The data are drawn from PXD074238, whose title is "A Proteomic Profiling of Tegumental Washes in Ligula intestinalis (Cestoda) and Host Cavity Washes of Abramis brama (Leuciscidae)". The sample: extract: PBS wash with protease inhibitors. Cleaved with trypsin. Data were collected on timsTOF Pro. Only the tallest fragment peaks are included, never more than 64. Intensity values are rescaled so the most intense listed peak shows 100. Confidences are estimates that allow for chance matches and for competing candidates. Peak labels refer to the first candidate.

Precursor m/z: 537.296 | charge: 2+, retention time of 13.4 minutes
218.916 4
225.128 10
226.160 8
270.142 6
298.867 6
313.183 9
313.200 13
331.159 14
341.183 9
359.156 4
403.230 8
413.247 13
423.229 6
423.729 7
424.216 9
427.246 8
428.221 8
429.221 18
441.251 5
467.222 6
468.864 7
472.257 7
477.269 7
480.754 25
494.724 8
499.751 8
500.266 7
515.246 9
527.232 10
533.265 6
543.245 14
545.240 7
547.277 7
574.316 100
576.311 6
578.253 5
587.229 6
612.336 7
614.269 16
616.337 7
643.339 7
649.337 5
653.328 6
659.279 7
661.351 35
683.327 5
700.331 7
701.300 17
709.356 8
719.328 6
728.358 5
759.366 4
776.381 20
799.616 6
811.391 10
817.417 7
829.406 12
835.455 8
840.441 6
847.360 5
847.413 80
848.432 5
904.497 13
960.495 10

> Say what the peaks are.
y3-H2O = 331.159 | int(PKD) = 341.183 | b4 = 413.247 | y8(2+) = 424.216 | y4 = 477.269 | y9(2+) = 480.754 | b5 = 500.266 | y5 = 574.316 | y6-H2O = 643.339 | y6 = 661.351 | y7-NH3 = 759.366 | y7 = 776.381 | y8-H2O = 829.406 | b8 = 840.441 | y8 = 847.413 | y9 = 960.495

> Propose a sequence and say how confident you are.
LIADSPKDSK (confidence 0.99)

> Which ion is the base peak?
The ion y5 gives the peak at m/z 574.316; it corresponds to the last 5 residues (PKDSK), charge 1+.

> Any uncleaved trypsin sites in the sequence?
1 in total, after K7.

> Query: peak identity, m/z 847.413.
That's y8 at m/z 847.413, in other words the last 8 residues (ADSPKDSK), charge 1+.